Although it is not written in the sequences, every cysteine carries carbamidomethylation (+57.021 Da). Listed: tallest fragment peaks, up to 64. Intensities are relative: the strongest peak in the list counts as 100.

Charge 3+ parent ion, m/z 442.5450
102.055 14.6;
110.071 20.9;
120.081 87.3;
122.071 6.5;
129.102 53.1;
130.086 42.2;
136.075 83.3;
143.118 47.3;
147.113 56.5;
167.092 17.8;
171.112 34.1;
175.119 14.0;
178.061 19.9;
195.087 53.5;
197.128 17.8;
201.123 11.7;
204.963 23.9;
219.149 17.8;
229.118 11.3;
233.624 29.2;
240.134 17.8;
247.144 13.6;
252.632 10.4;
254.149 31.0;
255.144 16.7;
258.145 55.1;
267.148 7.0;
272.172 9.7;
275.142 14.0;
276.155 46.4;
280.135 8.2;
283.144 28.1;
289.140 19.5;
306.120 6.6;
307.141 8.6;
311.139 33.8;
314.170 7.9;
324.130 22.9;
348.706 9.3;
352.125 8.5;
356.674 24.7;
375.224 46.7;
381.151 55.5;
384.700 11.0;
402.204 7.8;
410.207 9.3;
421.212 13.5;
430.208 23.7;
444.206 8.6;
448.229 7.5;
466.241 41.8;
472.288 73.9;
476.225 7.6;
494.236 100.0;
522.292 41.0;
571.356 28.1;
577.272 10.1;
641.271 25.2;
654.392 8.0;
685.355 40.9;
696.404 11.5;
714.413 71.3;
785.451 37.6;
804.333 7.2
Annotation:
| m/z | ion |
|---|---|
| 102.055 | E immonium |
| 110.071 | H immonium |
| 120.081 | F immonium |
| 129.102 | y1-H2O |
| 130.086 | y1-NH3 |
| 136.075 | Y immonium |
| 143.118 | int(GI-CO) |
| 147.113 | y1 |
| 167.092 | a2 |
| 171.112 | int(GI) |
| 195.087 | b2 |
| 201.123 | int(VE-CO) |
| 219.149 | int(FV-CO) |
| 229.118 | int(VE) |
| 247.144 | int(FV) |
| 258.145 | y2-H2O |
| 276.155 | y2 |
| 283.144 | int(YF-CO) |
| 306.120 | b3-H2O |
| 311.139 | int(YF) |
| 324.130 | b3 |
| 375.224 | y3 |
| 381.151 | b4 |
| 410.207 | int(YFV) |
| 421.212 | precursor-CH4SO(3+) |
| 466.241 | a5 |
| 476.225 | b5-H2O |
| 494.236 | b5 |
| 522.292 | y4 |
| 577.272 | b6-CH4SO |
| 641.271 | b6 |
| 685.355 | y5 |
| 804.333 | b7 |
Leading candidate: GHEGIM[Oxidation]YFVEK 0.99
Modified residues: oxidation on M6
Elemental formula: C60H88N14O18S
Share of listed intensity explained: 66%
Bond coverage: 9 of 10
Protein match: Myomesin-1 (Myom1, Q62234)
Residues: 645-655
Measured neutral mass: 1324.613 Da
Residues the ladder does not order: G1-H2

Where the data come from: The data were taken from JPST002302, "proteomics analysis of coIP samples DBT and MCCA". Sample origin: Mus musculus. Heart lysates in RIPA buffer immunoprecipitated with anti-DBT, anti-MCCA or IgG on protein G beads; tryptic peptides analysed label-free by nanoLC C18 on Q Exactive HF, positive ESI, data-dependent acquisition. Sample conditions: treatment: IgG control pull-down. The enzyme used for digestion was trypsin. Which fragmentation method? HCD.